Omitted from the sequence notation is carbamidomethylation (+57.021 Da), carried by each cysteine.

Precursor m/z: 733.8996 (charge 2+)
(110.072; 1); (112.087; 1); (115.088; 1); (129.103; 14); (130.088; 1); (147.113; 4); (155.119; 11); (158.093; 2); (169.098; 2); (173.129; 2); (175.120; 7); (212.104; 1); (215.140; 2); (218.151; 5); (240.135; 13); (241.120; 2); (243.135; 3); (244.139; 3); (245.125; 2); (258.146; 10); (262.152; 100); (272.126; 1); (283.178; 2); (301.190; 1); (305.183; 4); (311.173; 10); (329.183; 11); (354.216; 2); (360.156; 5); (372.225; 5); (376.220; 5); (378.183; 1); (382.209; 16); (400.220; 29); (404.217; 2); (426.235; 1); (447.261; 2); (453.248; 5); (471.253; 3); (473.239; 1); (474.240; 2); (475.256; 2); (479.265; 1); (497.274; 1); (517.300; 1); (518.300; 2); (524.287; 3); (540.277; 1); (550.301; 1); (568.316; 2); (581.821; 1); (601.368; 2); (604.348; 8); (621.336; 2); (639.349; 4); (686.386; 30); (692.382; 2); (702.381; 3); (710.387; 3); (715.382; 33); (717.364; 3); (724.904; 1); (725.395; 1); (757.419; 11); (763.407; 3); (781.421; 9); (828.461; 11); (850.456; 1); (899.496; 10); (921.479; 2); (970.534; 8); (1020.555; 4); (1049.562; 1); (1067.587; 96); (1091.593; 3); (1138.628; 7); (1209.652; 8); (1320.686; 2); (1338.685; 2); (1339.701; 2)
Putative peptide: KEAAPAAAAPAAAASAK
Conf.: confident
Chemical formula: C63H107N19O21; Mass error: -2.9 ppm; Intensity explained: 62%; Cleavages seen: 14 of 16; From protein: Acetyltransferase component of pyruvate dehydrogenase complex (aceF, A0A7H8U924); Residues: 91-107; Precursor neutral mass: 1465.785 Da; Order not shown by the fragments: K1-E2, P10-A11
Identified fragments: 147.113: y1 +K, 218.151: y2 +A, 305.183: y3 +S, 376.220: y4 +A, 447.261: y5 +A, 518.300: y6 +A, 686.386: y8 +PA, 757.419: y9 +A, 828.461: y10 +A, 899.496: y11 +A, 970.534: y12 +A, 1067.587: y13 +P, 1138.628: y14 +A, 1209.652: y15 +A, 258.146: b2 +KE, 329.183: b3 +A, 400.220: b4 +A, 497.274: b5 +P, 568.316: b6 +A, 639.349: b7 +A, 710.387: b8 +A, 781.421: b9 +A, 475.256: b11^2 +PA, 1020.555: b12 +A, 1091.593: b13 +A, 581.821: b14^2 +A, 1320.686: b16 +SA, 129.103: y1-18, 130.088: y1-17, 240.135: b2-18, 241.120: b2-17, 311.173: b3-18, 382.209: b4-18, 479.265: b5-18, 550.301: b6-18, 621.336: b7-18, 692.382: b8-18, 763.407: b9-18, 301.190: a3, 372.225: a4, 724.904: p-18^2, 725.395: p-17^2, 169.098: AP internal, 272.126: EAA internal

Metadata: The origin of the sample is Enterobacter cloacae. Recorded for this sample: strain: ATCC 23355; material: cell lysate; extract: streptavidin enrichment of click-labelled proteins. Protease for the digest: trypsin. Source instrument: Q Exactive Plus. Peaks come from MaxQuant's processed lists, in which most multiply charged fragments are given as 1+.